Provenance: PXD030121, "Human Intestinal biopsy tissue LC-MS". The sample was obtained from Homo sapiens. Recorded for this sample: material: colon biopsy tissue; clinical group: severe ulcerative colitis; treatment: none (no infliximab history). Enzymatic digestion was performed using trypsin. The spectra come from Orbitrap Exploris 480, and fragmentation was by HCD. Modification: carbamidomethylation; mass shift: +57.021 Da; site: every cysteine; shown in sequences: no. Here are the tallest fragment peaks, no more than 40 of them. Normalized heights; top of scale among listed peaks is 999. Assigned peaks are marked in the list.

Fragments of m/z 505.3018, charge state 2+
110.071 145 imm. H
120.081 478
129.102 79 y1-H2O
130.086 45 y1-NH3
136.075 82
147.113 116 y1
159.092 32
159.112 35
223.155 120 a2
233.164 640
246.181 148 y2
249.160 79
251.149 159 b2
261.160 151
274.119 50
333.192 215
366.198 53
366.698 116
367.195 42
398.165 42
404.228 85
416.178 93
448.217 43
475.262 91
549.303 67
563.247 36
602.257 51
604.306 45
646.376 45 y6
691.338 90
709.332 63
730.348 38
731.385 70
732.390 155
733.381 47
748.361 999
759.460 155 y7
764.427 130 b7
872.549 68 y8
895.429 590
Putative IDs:
#1 HLLTLADVK, probability 0.99
Molecular formula: C46H80N12O13; Calculated mass: 1008.5968 Da; Error: -7.7 ppm; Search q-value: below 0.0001; Protein: E3 ubiquitin-protein ligase RNF213 (RNF213, Q63HN8); Protein's organism: Homo sapiens; Precursor neutral mass: 1008.589 Da
Probable co-eluting peptide: IFGSEAAWK, 2+, precursor 504.76. Ions: 261.160 -> b2; 333.192 -> y2; 404.228 -> y3; 475.262 -> y4; 604.306 -> y5; 691.338 -> y6; 748.361 -> y7; 895.429 -> y8